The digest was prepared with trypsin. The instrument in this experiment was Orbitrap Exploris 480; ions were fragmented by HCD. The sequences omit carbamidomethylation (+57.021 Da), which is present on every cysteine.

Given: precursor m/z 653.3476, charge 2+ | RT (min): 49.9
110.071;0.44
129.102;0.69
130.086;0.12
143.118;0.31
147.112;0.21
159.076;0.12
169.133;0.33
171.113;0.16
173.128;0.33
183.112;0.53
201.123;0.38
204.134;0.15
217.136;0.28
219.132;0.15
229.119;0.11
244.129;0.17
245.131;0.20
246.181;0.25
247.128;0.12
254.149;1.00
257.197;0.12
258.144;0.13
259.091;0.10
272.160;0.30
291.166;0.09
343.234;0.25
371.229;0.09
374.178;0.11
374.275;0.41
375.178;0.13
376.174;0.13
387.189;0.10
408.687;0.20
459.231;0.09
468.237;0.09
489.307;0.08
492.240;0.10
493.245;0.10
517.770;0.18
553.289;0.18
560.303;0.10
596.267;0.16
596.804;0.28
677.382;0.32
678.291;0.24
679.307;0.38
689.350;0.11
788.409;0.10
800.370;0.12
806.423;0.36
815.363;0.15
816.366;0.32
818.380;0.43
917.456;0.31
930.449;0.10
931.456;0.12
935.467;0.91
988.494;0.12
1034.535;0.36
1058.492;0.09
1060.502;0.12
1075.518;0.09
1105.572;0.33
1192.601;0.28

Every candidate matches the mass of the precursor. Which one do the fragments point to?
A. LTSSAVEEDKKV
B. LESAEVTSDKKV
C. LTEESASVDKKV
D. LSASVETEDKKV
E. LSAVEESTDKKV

Answer: E

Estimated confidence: secure
Peaks accounted for:
ion	m/z
int(AV-CO)	143.118
int(SA)	159.076
int(AV)	171.113
a2	173.128
b2-H2O	183.112
b2	201.123
int(VE)	229.119
int(DK)	244.129
y2	246.181
b3-H2O	254.149
int(KK)	257.197
int(SAV)	258.144
int(EE)	259.091
b3	272.160
a4	343.234
b4	371.229
y3	374.275
int(SAVE)	387.189
y8-H2O^2	459.231
y8^2	468.237
y4	489.307
y9^2	517.770
y10^2	553.289
y11^2	596.804
y6	677.382
y7-H2O	788.409
y7	806.423
y8-H2O	917.456
y8	935.467
y9	1034.535
y10	1105.572
y11	1192.601